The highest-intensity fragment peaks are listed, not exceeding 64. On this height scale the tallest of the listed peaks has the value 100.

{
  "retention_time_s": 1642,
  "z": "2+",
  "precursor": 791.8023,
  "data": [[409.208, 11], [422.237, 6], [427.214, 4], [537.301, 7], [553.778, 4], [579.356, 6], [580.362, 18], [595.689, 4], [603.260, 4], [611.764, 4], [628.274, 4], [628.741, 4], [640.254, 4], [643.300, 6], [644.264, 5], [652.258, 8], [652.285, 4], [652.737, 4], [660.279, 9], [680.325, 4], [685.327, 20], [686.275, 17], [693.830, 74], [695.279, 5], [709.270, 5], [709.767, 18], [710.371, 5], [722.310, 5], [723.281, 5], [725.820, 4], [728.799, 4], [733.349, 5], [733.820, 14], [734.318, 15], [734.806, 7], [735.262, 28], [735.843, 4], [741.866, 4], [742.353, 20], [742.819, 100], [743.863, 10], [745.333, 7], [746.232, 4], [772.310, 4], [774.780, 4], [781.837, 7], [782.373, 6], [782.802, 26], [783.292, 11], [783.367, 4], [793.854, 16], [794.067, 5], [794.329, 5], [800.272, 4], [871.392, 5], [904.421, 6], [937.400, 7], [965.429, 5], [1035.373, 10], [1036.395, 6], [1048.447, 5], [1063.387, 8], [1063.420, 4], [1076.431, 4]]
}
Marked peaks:
- 742.819: precursor-H3PO4^2
- 735.262: y11^2
- 782.802: precursor-H2O^2
- 686.275: y11-H3PO4^2
- 409.208: y3
- 783.292: precursor-NH3^2
- 660.279: b11-H3PO4^2
- 1063.387: y8
- 537.301: y4
- 422.237: b4-H3PO4
- 709.270: b11^2
- 965.429: y8-H3PO4
- 1076.431: b9-H3PO4
Call: LPQT(ph)S(ph)DDEKKDF (0.90)
Chemical formula: C61H97N15O30P2 | Intensity explained: 36% | Backbone bonds with an ion: 5 of 11 | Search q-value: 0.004 | Protein match: SRA stem-loop-interacting RNA-binding protein, mitochondrial (SLIRP, Q9GZT3) | Protein's organism: Homo sapiens | Order not fixed by the main ion series: P2-T4, S5-E8, K10-D11

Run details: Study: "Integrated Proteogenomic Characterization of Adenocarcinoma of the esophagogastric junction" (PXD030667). The sample comes from Homo sapiens. The proteins had been digested by trypsin. MS used: autoflex.